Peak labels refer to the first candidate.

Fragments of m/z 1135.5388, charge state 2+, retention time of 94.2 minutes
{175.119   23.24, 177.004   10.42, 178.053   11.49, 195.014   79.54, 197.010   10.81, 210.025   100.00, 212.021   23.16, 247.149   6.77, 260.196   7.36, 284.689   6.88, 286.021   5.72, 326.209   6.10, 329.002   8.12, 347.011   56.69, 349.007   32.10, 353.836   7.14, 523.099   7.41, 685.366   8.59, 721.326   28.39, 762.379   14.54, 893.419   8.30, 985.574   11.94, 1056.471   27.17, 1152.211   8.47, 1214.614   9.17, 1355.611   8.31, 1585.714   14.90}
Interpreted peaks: y1 +R (175.12), y6 (721.33), y8 +AT (893.42), y9 +Y (1056.47), y12 +EAV (1355.61), y14 +TE (1585.71), b6 (685.37), b11 (1214.61)
Sequences that fit: {"LLTGYHTEEAVYATPNYGDR": "90%"}
Modifications: none
Elemental formula: C101H148N26O34
Theoretical neutral mass: 2269.0651 Da
Precursor mass error: -0.9 ppm
Intensity explained: 24%
Backbone bonds with an ion: 6 of 19
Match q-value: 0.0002
Source protein: Uncharacterized protein (LtaPh_3522600, A0A640KTP1)
Measured neutral mass: 2269.063 Da

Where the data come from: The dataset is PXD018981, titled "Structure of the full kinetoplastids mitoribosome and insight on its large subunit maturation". Species in the dataset: Leishmania tarentolae and Trypanosoma cruzi cruzi. Peptides were produced with trypsin as the protease. Spectra were acquired on Q Exactive.